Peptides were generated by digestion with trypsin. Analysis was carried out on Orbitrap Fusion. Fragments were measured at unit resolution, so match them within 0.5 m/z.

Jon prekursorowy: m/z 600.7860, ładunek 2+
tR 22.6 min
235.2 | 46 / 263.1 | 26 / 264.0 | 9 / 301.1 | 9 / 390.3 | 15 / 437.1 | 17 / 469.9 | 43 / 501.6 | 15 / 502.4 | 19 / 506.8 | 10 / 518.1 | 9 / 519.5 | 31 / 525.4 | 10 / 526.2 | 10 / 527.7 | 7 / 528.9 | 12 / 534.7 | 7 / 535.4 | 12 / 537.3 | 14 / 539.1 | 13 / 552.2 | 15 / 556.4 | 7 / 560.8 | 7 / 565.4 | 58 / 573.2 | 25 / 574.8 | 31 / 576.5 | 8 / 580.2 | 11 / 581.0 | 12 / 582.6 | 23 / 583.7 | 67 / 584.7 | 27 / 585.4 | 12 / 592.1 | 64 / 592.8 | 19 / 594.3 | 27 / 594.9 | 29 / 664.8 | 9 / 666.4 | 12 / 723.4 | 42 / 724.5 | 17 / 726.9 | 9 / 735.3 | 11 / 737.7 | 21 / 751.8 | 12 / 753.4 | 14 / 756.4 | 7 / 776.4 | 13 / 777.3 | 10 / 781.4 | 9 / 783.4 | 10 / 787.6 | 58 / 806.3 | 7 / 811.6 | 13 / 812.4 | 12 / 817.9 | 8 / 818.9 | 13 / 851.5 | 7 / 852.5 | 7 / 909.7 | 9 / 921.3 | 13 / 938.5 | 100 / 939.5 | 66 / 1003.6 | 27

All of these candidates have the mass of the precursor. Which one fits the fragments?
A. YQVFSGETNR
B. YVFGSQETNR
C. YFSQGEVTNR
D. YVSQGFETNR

Choose D, YVSQGFETNR. The number of matched b and y ions is 5 for A, 6 for B, 5 for C and 10 for D.

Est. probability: 0.99
Fragment annotation:
235.2: a2
263.1: b2
390.3: y3
469.9: y8 2+
519.5: y4 or y9 2+
535.4: b5
592.1: prec-H2O 2+
666.4: y5
723.4: y6
724.5: y6 13C
851.5: y7
938.5: y8
939.5: y8 13C